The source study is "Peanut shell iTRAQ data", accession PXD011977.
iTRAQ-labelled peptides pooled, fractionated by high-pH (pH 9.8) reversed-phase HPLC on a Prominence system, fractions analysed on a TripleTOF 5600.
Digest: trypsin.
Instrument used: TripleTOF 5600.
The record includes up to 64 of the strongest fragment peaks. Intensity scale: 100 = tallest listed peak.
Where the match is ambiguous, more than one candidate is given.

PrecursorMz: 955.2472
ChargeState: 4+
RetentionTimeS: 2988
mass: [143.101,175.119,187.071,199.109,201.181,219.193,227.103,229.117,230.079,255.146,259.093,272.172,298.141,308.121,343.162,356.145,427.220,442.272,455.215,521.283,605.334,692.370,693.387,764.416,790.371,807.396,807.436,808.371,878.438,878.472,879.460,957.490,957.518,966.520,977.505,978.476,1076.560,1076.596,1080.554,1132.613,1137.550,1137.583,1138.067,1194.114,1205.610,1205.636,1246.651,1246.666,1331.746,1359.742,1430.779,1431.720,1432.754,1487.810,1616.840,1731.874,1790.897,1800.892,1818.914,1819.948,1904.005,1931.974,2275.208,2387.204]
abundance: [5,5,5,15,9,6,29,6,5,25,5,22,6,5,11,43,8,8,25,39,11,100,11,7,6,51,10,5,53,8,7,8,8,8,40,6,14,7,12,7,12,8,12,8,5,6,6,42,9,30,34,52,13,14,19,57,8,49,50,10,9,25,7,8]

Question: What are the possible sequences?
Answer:
1) (+304.21)-TDSRPSIANLAGEN(+0.98)SIIDNLPEEVVAN(+0.98)SYGLPR (prob. 0.98)

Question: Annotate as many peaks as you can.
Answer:
  175.12 y1
  187.07 internal-GE
  227.10 internal-PE
  229.12 internal-ID
  255.15 y2-NH3
  259.09 internal-EE
  272.17 y2
  308.12 internal-SYG
  343.16 internal-IDN
  356.15 internal-PEE
  442.27 y4
  455.22 internal-PEEV
  521.28 b2
  605.33 y5
  692.37 y6
  764.42 b4
  790.37 y7-NH3
  807.40 y7
  878.44 y8
  957.49 b16-H2O(2+)
  966.52 b16(2+)
  977.51 y9
  1076.56 y10
  1080.55 b18(2+)
  1132.61 b8
  1137.58 b19(2+)
  1194.11 b20(2+)
  1205.61 y11
  1246.67 b9
  1331.75 a10
  1359.74 b10
  1430.78 b11
  1431.72 y13
  1487.81 b12
  1616.84 b13
  1731.87 b14
  1800.89 b15-H2O
  1818.91 b15
  1904.01 a16
  1931.97 b16
  2387.20 b20